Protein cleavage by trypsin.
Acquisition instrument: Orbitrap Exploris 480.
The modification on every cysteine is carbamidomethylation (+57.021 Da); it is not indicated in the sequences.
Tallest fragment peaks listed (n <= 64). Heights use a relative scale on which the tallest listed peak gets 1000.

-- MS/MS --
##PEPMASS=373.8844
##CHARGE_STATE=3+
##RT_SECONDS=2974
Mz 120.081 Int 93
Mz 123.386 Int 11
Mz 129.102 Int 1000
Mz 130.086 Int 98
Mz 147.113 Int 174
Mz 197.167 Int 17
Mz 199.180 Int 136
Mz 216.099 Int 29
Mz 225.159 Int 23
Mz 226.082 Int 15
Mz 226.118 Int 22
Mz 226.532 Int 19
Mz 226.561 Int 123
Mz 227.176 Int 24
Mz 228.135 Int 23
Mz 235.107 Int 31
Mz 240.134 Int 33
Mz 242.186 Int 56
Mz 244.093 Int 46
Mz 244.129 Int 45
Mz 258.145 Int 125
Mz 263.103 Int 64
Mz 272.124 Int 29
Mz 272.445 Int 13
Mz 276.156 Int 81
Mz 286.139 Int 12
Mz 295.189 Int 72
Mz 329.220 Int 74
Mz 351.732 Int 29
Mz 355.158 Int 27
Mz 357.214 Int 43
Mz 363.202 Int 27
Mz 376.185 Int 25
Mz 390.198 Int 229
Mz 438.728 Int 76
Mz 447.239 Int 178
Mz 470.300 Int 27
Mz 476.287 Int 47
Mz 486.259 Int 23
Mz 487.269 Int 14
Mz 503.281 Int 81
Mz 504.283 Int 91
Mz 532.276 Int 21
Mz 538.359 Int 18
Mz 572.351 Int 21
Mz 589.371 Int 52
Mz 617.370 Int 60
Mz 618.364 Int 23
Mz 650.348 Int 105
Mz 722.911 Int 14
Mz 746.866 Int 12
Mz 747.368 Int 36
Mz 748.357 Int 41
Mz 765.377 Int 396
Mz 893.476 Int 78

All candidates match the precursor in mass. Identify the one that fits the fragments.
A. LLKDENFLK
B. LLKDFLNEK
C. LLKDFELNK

The answer is B.

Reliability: high
Fragment annotation:
| m/z | ion |
|---|---|
| 129.102 | y1-H2O |
| 765.377 | y6 |
| 390.198 | y3 |
| 447.239 | y7²⁺ |
| 147.113 | y1 |
| 199.180 | a2 |
| 258.145 | y2-H2O |
| 650.348 | y5 |
| 130.086 | y1-NH3 |
| 120.081 | immonium F |
| 504.283 | LKDF internal |
| 276.156 | y2 |
| 503.281 | y4 |
| 893.476 | y7 |
| 438.728 | y7-NH3²⁺ |
| 263.103 | DF internal |
| 617.370 | b5 |
| 242.186 | LK internal |
| 589.371 | a5 |
| 244.093 | NE internal |
| 244.129 | KD internal |
| 357.214 | b6-NH3²⁺ |
| 748.357 | y6-NH3 |
| 747.368 | y6-H2O |
| 235.107 | DF-CO internal |
| 216.099 | NE-CO internal |
| 470.300 | b4 |
| 376.185 | DFL internal |
| 227.176 | b2 |
| 486.259 | y4-NH3 |
| 228.135 | LN internal |
| 226.082 | NE-H2O internal |
| 487.269 | b8²⁺ |